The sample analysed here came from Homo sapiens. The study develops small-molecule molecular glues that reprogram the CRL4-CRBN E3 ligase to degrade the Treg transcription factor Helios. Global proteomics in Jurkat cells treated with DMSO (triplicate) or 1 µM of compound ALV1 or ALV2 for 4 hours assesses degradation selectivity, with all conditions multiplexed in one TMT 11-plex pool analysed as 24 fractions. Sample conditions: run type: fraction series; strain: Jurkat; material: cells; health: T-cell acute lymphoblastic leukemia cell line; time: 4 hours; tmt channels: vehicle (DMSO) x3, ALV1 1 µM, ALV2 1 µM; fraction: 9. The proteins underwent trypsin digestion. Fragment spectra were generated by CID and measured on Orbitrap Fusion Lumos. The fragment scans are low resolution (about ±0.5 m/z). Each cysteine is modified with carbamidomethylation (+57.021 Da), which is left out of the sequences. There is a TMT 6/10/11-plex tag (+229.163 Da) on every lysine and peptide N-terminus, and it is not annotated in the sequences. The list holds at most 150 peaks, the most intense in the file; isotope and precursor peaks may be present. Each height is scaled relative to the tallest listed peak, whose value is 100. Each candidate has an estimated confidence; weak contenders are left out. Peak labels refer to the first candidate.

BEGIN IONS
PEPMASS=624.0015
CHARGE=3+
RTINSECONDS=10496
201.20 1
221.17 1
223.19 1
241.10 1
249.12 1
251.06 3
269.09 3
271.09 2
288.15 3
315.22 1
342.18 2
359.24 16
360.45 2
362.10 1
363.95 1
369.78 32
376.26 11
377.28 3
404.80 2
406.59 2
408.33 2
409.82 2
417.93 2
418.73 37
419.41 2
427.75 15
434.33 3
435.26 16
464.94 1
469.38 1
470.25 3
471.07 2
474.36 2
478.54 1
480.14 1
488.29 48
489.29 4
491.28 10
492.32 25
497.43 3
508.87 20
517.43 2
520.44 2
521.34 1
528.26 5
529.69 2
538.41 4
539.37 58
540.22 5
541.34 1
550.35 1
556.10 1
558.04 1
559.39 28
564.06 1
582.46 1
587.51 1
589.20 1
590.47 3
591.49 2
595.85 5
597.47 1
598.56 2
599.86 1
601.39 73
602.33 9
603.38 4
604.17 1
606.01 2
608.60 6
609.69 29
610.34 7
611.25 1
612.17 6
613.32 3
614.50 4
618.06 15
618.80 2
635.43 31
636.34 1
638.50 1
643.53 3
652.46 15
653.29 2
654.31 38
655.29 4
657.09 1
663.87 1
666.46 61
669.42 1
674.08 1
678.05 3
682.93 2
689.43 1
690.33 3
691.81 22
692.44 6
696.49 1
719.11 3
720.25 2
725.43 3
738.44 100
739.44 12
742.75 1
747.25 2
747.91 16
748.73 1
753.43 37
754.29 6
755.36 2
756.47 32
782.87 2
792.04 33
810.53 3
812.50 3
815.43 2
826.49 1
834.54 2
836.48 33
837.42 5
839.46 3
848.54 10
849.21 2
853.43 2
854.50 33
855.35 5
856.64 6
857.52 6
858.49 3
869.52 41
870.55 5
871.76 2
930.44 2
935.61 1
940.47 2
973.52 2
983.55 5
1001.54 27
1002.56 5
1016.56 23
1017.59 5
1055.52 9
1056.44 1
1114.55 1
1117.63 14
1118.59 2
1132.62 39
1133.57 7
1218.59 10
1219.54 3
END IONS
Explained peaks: 288.15: y2 +LR | 359.24: y3 +A | 488.29: y4 +E | 601.39: y5 +L | 738.44: y6 +H | 369.78: y6^2 | 869.52: y7 +M | 435.26: y7^2 | 1016.56: y8 +F | 508.87: y8^2 | 1117.63: y9 +T | 559.39: y9^2 | 434.33: b2 +GF | 491.28: b3 +G | 654.31: b4 +Y | 753.43: b5 +V | 854.50: b6 +T | 427.75: b6^2 | 1001.54: b7 +F | 1132.62: b8 +M | 635.43: b9^2 +H | 691.81: b10^2 +L | 756.47: b11^2 +E | 792.04: b12^2 +A | 848.54: b13^2 +L | 470.25: y4-H2O | 836.48: b6-H2O | 983.55: b7-H2O | 492.32: b7-H2O^2 | 618.06: precursor-H2O^3 | 489.29: y4+i | 602.33: y5+i | 655.29: b4+i | 739.44: y6+i | 754.29: b5+i | 837.42: b6-H2O+i | 855.35: b6+i | 870.55: y7+i | 1002.56: b7+i | 1017.59: y8+i | 1118.59: y9+i | 1133.57: b8+i
Call: GFGYVTFMHLEALR
Match probability: 99%
Elemental formula: C85[13C]4H133N20[15N]O21S | Calculated mass: 1868.9810 Da | Matched intensity: 66% | Source protein: TNF receptor-associated factor 6 (TRAF6, Q9Y4K3) | Protein positions: 470-483 | Organism: Homo sapiens | Stretches of unproven order: G1-F2